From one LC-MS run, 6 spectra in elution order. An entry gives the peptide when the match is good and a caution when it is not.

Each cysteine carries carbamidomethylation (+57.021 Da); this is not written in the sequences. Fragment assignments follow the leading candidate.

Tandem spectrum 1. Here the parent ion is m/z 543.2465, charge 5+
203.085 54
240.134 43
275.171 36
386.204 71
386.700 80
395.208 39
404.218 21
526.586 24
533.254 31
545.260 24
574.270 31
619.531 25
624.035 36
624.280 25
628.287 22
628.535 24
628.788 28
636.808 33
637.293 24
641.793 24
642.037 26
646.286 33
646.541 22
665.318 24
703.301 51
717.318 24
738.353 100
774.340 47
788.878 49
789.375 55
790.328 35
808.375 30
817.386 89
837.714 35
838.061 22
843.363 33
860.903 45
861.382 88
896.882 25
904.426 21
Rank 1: unidentified

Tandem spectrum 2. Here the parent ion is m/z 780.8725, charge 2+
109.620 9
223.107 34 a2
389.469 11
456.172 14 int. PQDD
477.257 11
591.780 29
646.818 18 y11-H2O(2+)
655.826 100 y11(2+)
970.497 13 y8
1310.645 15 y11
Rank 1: SYPQDDHSNLTRK
P(correct): 60%
Also possible: something unlisted (confidence 40%)

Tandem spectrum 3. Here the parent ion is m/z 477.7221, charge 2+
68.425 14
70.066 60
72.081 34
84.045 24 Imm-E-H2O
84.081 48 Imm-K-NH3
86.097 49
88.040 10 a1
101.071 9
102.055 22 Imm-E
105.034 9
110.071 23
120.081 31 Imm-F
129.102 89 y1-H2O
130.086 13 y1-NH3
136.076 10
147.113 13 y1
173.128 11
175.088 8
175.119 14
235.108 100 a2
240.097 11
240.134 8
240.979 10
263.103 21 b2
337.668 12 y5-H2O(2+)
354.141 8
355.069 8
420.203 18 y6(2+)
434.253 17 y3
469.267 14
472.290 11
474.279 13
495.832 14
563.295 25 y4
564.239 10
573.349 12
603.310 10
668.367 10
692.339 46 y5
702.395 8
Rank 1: DFEEMRK
P(correct): 90%
Calculated monoisotopic mass: 953.4277 Da | Stretches of unproven order: M5-R6

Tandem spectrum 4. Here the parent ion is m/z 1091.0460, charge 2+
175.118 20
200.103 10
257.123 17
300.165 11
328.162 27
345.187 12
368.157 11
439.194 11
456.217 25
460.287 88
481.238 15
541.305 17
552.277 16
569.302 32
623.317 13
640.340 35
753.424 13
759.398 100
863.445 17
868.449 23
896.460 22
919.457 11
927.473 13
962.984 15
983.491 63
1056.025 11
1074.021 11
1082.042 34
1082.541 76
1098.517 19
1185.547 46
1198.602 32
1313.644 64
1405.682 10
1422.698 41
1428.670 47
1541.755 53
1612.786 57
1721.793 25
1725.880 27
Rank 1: no reliable match

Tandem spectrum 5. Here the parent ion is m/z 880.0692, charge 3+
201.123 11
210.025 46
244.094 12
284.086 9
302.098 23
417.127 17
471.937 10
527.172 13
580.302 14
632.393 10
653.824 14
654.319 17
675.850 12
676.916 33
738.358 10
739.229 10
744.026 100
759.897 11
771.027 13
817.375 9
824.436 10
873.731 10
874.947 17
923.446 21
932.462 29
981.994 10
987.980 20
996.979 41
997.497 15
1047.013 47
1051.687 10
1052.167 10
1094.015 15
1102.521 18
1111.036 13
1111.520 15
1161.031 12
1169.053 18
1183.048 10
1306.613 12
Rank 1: unknown

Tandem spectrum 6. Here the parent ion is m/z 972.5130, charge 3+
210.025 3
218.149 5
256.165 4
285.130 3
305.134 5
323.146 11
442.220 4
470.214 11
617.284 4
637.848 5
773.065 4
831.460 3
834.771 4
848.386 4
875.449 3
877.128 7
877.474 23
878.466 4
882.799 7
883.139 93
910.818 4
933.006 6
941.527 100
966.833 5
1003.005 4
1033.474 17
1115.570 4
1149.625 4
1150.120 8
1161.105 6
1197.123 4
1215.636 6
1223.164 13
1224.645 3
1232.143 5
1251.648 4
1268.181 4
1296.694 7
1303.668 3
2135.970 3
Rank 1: none found

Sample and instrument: Species in the dataset: Homo sapiens and Mus musculus. Proteins were proteolysed with trypsin. For these measurements the instrument was Q Exactive.